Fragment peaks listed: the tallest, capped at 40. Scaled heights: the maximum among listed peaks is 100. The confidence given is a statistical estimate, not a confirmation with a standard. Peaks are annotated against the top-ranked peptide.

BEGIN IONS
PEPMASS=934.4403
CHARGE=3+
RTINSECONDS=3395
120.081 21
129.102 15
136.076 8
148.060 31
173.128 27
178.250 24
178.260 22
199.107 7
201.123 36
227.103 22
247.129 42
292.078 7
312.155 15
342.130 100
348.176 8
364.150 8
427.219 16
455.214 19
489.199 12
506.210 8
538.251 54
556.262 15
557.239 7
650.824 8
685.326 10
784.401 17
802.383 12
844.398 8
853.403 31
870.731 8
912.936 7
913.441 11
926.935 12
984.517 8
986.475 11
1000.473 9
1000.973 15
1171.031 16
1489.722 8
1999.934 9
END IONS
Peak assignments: 120.081 [imm(F)]; 148.060 [y1]; 247.129 [y2]; 342.130 [int PED]; 348.176 [y3]; 364.150 [int TDF]; 427.219 [b8-H2O 2+]; 455.214 [int PEDI]; 489.199 [int FPED]; 506.210 [int LTC(cam)M]; 556.262 [int PEDIT]; 557.239 [b5]; 784.401 [b7]; 802.383 [y7]; 844.398 [b15-H2O 2+]; 853.403 [b15 2+]; 926.935 [b16 2+]; 984.517 [b9]; 1000.473 [b17 2+]; 1000.973 [b17 2+ isotope]; 1171.031 [b20 2+]; 1489.722 [b13]; 1999.934 [b17]
Likeliest peptide: (pyro)-QMAKDKVSLTC(cam)MITDFFPEDITVE
Posterior probability: 0.99
Modified residues: cyclisation to pyroglutamate on the N-terminus and carbamidomethylation on C11
Monoisotopic mass: 2800.3009 Da
Error: -0.7 ppm
Intensity explained: 60%
Cleavages seen: 11 of 23
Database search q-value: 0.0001
Observed mass: 2800.299 Da
Order not fixed by the main ion series: Q1-D5, K6-V7, S8-L9, T10-I13, T14-D15, P18-D20

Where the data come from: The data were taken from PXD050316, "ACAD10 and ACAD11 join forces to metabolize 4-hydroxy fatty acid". The sample was obtained from Homo sapiens. Protein cleavage by Glu-C. How were the spectra acquired? On Orbitrap Fusion Lumos, using HCD.